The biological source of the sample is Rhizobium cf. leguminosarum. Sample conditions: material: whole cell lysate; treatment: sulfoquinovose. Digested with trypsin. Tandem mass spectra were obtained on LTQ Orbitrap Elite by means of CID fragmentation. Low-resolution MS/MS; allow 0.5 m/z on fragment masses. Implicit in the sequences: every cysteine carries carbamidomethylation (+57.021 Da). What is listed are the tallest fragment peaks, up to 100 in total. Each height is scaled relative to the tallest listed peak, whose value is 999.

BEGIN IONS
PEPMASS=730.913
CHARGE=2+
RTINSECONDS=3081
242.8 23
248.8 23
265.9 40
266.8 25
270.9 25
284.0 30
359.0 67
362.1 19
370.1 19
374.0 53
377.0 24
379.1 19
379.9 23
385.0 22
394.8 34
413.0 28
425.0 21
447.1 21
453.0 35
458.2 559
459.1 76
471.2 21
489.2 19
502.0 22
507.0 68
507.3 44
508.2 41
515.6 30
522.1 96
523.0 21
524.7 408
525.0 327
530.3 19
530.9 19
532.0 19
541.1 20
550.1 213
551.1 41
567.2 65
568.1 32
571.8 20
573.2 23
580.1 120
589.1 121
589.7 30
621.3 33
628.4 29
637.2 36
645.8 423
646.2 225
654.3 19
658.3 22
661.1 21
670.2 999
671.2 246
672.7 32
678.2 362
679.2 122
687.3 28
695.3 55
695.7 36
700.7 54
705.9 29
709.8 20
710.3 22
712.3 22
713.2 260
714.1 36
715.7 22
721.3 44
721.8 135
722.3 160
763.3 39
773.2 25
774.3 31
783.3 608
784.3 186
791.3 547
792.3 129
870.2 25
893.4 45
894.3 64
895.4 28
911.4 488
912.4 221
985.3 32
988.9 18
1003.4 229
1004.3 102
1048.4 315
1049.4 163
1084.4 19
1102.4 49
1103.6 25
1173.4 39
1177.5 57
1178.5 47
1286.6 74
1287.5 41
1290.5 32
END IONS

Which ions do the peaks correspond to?
359.0: y3 +AIR
458.2: y4 +V
573.2: y5 +D
670.2: y6 +P
783.3: y7 +L
911.4: y8 +Q
1048.4: y9 +H
524.7: y9^2
1177.5: y10 +E
589.1: y10^2
1290.5: y11 +L
645.8: y11^2
695.3: y12^2 +V
284.0: b3 +AVL
413.0: b4 +E
550.1: b5 +H
678.2: b6 +Q
791.3: b7 +L
1003.4: b9 +PD
1102.4: b10 +V
1286.6: b12 +AI
893.4: y8-H2O
894.3: y8-NH3
580.1: y10-H2O^2
661.1: b6-NH3
773.2: b7-H2O
774.3: b7-NH3
985.3: b9-H2O
1084.4: b10-H2O
385.0: a4
522.1: a5
763.3: a7
721.8: prec-H2O^2
459.1: y4 iso1
551.1: b5 iso1
671.2: y6 iso1
679.2: b6 iso1
784.3: y7 iso1
792.3: b7 iso1
895.4: y8-NH3 iso1
912.4: y8 iso1
1004.3: b9 iso1
1049.4: y9 iso1
1103.6: b10 iso1
1178.5: y10 iso1
1287.5: b12 iso1

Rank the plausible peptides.
AVLEHQLPDVAIR
Reliability: almost certain